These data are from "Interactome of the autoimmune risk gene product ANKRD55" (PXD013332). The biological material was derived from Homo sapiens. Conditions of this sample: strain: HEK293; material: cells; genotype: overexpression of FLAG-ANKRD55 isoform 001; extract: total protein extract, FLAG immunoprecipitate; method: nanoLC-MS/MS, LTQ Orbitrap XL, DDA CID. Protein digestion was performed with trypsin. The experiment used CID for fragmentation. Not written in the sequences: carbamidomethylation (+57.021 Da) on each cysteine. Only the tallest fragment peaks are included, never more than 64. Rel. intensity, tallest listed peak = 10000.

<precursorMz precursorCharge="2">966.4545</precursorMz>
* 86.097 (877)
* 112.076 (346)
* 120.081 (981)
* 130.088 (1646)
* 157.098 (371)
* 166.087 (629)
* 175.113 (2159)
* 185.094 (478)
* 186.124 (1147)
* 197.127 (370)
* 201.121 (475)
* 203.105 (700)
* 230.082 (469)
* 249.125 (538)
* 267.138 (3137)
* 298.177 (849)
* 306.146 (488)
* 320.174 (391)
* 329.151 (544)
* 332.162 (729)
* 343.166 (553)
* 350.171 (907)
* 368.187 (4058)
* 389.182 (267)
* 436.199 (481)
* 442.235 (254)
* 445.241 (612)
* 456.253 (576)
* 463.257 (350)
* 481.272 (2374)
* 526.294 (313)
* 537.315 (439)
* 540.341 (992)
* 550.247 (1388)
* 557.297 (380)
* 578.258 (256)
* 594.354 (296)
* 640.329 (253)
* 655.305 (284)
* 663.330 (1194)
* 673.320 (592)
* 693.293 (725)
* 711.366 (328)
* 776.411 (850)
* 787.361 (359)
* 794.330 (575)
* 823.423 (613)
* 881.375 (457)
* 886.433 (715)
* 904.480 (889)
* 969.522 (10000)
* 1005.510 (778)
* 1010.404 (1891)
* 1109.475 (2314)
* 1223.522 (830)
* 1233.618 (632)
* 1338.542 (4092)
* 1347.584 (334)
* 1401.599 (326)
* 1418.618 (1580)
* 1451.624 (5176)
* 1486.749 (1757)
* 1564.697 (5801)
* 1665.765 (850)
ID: YREEDTSEVNDIITTF, secure, 99%
Calculated mass: 1930.8796 Da
Explained intensity: 53%
Backbone bonds with an ion: 13 of 15
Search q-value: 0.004
Protein: Ankyrin repeat domain-containing protein 55 (ANKRD55, Q3KP44)
Position in protein: 370-385
Taxon: Homo sapiens
Observed mass: 1930.894 Da
Order taken from the database: Y1-R2
Ions assigned: 1564.697: b13 | 1451.624: b12 | 1338.542: b11 | 368.187: y3 | 267.138: y2 | 481.272: y4 | 1109.475: b9 | 1010.404: b8 | 120.081: immonium F | 350.171: y3-H2O | 904.480: y8-H2O | 86.097: immonium L/I | 1665.765: b14 | 1223.522: b10 | 693.293: b5 | 203.105: internal TT | 166.087: y1 | 823.423: y7 | 794.330: b6 | 249.125: y2-H2O | 185.094: internal TT-H2O | 881.375: b7 | 320.174: b2 | 463.257: y4-H2O | 594.354: y5 | 578.258: b4